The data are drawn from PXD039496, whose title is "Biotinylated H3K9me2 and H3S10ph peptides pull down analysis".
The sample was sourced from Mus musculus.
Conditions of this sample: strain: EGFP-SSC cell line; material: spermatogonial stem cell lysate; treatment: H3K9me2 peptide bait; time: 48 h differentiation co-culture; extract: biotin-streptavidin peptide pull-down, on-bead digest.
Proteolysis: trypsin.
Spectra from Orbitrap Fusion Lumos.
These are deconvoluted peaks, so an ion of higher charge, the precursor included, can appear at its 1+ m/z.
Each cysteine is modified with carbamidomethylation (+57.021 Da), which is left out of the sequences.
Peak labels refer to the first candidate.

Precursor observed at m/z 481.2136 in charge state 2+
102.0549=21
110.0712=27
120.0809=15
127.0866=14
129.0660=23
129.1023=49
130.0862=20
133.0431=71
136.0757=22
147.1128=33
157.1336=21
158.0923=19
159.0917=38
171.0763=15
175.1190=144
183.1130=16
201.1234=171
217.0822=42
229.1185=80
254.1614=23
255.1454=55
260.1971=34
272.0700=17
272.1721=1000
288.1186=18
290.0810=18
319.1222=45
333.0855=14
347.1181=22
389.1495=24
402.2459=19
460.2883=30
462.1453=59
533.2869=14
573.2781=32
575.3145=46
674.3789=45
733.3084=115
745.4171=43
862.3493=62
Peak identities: y1 = 175.12; y2 = 272.17; y4 = 573.28; y5 = 733.31; y6 = 862.35; b2 = 229.12; b3 = 389.15; y1-17 = 158.09; y2-18 = 254.16; y2-17 = 255.15; a2 = 201.12; int EC-18 = 272.07; int EC = 290.08; int CW-28 = 319.12; int CW = 347.12; int CWD = 462.15; immonium E = 102.05; immonium C(cam) = 133.04; immonium W = 159.09
Assignment: VECWDPR
Reliability: 99%
Alternative assignments: none in contention
Mods: only the fixed ones | Monoisotopic mass: 960.4124 Da | Error: +0.3 ppm | Intensity explained: 78% | Cleavages seen: 5 of 6 | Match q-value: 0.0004 | Order taken from the database: W4-D5